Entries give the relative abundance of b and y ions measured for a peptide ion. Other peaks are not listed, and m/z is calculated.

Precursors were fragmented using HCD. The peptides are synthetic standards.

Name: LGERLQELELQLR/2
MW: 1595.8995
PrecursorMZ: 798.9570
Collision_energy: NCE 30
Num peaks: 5
175.119 50 y_1
529.346 100 y_4
649.383 50 y_10^2+
771.472 50 y_6
1068.568 50 b_9

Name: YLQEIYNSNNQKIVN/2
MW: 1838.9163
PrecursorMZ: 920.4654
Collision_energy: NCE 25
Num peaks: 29
133.061 19 y_1
232.129 45 y_2
277.155 24 b_2
345.213 11 y_3
405.213 49 b_3
473.308 19 y_4
534.256 100 b_4
601.367 6 y_5
647.340 78 b_5
715.410 14 y_6
748.362 28 b_12^2+
782.392 41 y_13^2+
804.904 99 b_13^2+
810.403 29 b_6
829.453 13 y_7
854.439 55 b_14^2+
916.485 27 y_8
924.446 14 b_7
1011.478 6 b_8
1030.528 46 y_9
1125.521 7 b_9
1193.591 84 y_10
1239.564 8 b_10
1306.675 24 y_11
1367.623 18 b_11
1435.718 18 y_12
1495.718 12 b_12
1563.776 6 y_13
1608.802 20 b_13

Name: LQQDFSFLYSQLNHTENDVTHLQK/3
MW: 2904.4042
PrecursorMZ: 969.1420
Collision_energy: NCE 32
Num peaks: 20
242.150 100 b_2
275.171 12 y_2
370.208 11 b_3
388.255 26 y_3
485.235 11 b_4
525.314 24 y_4
626.362 28 y_5
725.430 17 y_6
882.437 49 y_15^2+
963.969 35 y_16^2+
1020.511 24 y_17^2+
1094.045 21 y_18^2+
1137.561 30 y_19^2+
1184.591 19 y_10
1211.095 23 y_20^2+
1268.609 28 y_21^2+
1321.650 22 y_11
1332.638 17 y_22^2+
1435.692 12 y_12
1763.867 13 y_15

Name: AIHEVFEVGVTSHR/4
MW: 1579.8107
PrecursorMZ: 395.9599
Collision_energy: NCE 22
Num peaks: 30
175.119 7 y_1
185.128 2 b_2
200.109 1 y_3^2+
250.632 23 y_4^2+
252.477 14 y_7^3+
275.653 3 b_5^2+
300.167 12 y_5^2+
312.178 8 y_2
322.187 6 b_3
328.677 100 y_6^2+
344.514 12 y_9^3+
349.187 6 b_6^2+
378.212 84 y_7^2+
399.210 25 y_3
413.708 11 b_7^2+
442.733 31 y_8^2+
451.230 29 b_4
463.243 1 b_8^2+
466.237 7 y_12^3+
491.753 1 b_9^2+
500.258 83 y_4
503.932 5 y_13^3+
516.267 11 y_9^2+
550.298 63 b_5
599.326 9 y_5
656.347 38 y_6
697.367 27 b_6
755.416 4 y_7
826.409 29 b_7
982.499 1 b_9

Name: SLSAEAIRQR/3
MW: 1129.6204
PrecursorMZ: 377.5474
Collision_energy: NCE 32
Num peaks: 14
175.119 58 y_1
201.123 9 b_2
230.143 2 y_3^2+
286.685 2 y_4^2+
303.178 8 y_2
322.204 26 y_5^2+
386.725 16 y_6^2+
422.243 100 y_7^2+
459.279 3 y_3
522.301 35 y_9^2+
572.363 3 y_4
643.400 4 y_5
772.442 2 y_6
843.480 3 y_7

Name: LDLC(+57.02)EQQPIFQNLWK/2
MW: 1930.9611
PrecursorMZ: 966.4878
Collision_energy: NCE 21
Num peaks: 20
147.113 8 y_1
333.192 17 y_2
446.276 6 y_3
502.233 8 b_4
560.319 14 y_4
631.276 11 b_5
688.378 14 y_5
759.334 19 b_6
795.890 14 y_12^2+
835.446 25 y_6
852.432 14 y_13^2+
887.393 61 b_7
1045.583 100 y_8
1097.530 11 b_9
1173.641 17 y_9
1244.598 6 b_10
1301.700 8 y_10
1372.657 3 b_11
1430.743 6 y_11
1599.784 3 b_13

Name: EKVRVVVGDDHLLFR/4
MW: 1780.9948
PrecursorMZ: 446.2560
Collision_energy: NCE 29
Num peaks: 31
175.119 15 y_1
257.161 1 b_4^2+
274.681 3 y_4^2+
306.695 1 b_5^2+
322.187 24 y_2
343.211 30 y_5^2+
356.229 2 b_6^2+
357.858 3 y_9^3+
400.724 55 y_6^2+
405.763 2 b_7^2+
412.223 4 b_11^3+
435.271 84 y_3
458.238 8 y_7^2+
475.937 30 y_12^3+
486.749 80 y_8^2+
491.788 3 b_9^2+
508.960 71 y_13^3+
513.314 1 b_4
536.283 100 y_9^2+
548.355 55 y_4
551.658 14 y_14^3+
585.817 7 y_10^2+
612.383 2 b_5
617.831 5 b_11^2+
635.351 2 y_11^2+
685.414 4 y_5
711.451 2 b_6
800.441 2 y_6
915.468 1 y_7
972.490 5 y_8
1097.595 2 b_10

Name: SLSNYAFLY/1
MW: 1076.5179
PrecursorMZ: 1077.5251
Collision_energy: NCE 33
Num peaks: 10
182.081 5 y_1
201.123 53 b_2
288.155 21 b_3
295.165 24 y_2
402.198 35 b_4
442.234 4 y_3
565.262 100 b_5
636.299 47 b_6
783.367 36 b_7
896.451 14 b_8

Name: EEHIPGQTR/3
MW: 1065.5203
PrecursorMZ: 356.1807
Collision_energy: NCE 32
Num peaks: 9
175.119 45 y_1
276.167 66 y_2
279.653 18 y_5^2+
396.151 80 b_3
404.225 39 y_3
461.247 100 y_4
509.235 11 b_4
558.299 59 y_5
671.383 5 y_6

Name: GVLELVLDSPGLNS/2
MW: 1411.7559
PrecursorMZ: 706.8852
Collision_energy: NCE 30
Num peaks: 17
106.050 4 y_1
157.097 8 b_2
220.093 26 y_2
270.181 29 b_3
333.177 2 y_3
399.224 37 b_4
487.251 100 y_5
512.308 49 b_5
574.283 29 y_6
611.376 32 b_6
689.310 4 y_7
724.460 7 b_7
802.394 21 y_8
839.487 4 b_8
901.463 5 y_9
926.519 5 b_9
1080.594 5 b_11

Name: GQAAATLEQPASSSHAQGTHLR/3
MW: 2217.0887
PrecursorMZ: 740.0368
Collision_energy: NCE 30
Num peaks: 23
175.119 6 y_1
186.087 44 b_2
257.124 37 b_3
328.162 15 b_4
399.199 12 b_5
583.331 10 y_5
674.839 100 y_13^2+
711.390 12 y_6
738.869 19 y_14^2+
782.427 10 y_7
803.390 46 y_15^2+
859.932 35 y_16^2+
910.456 73 y_17^2+
919.486 13 y_8
945.974 58 y_18^2+
981.493 42 y_19^2+
1006.518 12 y_9
1017.012 38 y_20^2+
1093.550 12 y_10
1180.582 10 y_11
1251.619 4 y_12
1348.672 48 y_13
1476.730 4 y_14

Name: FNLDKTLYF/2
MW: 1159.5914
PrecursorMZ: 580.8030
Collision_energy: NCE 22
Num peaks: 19
166.086 100 y_1
262.119 90 b_2
329.150 65 y_2
375.203 15 b_3
416.732 2 b_7^2+
442.234 2 y_3
450.247 2 y_7^2+
490.230 8 b_4
498.263 20 b_8^2+
507.269 5 y_8^2+
543.281 2 y_4
618.325 3 b_5
671.376 9 y_5
719.372 6 b_6
786.403 39 y_6
832.456 52 b_7
899.487 69 y_7
995.520 62 b_8
1013.530 14 y_8